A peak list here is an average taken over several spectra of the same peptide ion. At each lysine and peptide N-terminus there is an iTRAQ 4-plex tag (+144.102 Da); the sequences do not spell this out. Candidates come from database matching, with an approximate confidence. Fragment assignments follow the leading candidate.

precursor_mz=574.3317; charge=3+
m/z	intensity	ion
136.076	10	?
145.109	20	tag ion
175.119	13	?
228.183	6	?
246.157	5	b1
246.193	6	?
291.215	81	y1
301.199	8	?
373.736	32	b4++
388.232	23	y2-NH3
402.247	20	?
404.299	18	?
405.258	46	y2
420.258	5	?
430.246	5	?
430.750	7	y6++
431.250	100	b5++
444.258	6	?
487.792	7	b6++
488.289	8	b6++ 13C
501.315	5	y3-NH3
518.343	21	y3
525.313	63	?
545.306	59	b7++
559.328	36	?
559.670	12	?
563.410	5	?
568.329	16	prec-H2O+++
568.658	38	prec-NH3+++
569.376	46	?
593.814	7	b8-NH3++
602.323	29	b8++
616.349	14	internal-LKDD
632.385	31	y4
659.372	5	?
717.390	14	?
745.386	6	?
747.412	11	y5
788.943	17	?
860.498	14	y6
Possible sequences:
1. TLKDDIDNINK, 0.99
PTMs: only the fixed ones | Formula: C66[13C]9H129N18[15N]3O24 | Cleavages seen: 8 of 10 | Stretches of unproven order: L2-D4

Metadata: Sample from Plasmodium falciparum. The fragmentation method was HCD.